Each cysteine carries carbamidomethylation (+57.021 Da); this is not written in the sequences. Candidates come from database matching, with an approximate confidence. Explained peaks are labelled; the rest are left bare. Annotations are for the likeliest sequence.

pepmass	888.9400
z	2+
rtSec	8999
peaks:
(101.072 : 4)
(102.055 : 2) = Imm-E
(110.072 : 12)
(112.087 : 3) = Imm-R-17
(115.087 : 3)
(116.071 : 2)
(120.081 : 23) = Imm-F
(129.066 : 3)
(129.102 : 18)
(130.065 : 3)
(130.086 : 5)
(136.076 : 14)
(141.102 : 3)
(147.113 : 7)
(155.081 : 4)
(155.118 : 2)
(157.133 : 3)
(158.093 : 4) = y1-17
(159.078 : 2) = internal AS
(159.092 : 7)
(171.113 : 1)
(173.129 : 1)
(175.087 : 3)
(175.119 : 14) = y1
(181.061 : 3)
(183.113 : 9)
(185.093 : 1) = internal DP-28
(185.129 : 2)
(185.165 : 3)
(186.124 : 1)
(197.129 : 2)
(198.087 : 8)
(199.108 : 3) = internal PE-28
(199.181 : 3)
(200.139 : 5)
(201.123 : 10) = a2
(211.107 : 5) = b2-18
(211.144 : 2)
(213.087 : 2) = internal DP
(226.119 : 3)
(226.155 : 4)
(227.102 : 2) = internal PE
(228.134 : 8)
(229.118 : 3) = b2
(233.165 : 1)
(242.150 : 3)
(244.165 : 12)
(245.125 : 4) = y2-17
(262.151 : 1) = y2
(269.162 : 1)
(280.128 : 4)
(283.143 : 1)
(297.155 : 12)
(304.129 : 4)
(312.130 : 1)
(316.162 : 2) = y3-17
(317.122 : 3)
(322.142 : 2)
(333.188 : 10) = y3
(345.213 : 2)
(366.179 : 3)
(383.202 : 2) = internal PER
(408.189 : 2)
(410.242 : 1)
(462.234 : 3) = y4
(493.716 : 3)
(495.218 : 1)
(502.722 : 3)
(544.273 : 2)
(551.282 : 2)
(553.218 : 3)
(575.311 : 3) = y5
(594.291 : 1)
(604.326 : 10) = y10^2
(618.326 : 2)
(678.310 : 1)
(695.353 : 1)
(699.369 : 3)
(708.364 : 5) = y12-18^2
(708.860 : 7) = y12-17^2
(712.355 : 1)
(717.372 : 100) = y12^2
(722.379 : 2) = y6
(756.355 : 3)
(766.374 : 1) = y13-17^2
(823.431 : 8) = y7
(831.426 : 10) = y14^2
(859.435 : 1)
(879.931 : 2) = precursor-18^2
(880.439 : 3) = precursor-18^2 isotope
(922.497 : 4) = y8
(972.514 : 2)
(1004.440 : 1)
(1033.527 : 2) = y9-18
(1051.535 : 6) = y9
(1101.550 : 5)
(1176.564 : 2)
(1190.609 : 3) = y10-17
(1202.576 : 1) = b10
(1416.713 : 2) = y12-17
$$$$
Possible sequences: {"DLDPEREVTFLEASR": "99%"}
Chemical formula: C76H121N21O28 | Theoretical neutral mass: 1775.8690 Da | Precursor error: -2.0 ppm | Cleavages seen: 13 of 14 | Source protein: Ras-related protein Rab-4B (RAB4B, P61018) | Location: 124-138 | Organism: Homo sapiens | Measured neutral mass: 1775.865 Da

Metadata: The sample derives from Homo sapiens. Proteome study of primary human endothelial cells and fibroblasts activated with interleukin 1-beta, fractionated into secreted, cytoplasmic and nuclear proteins to define cell type-specific inflammatory signatures. This dataset holds the cytoplasmic fraction of stimulated dermal fibroblasts only. Sample conditions: material: primary fibroblasts; treatment: interleukin 1-beta; extract: cytoplasmic fraction; method: Q Exactive, data-dependent, label-free. The peptides result from digestion with trypsin. Which fragmentation method? HCD.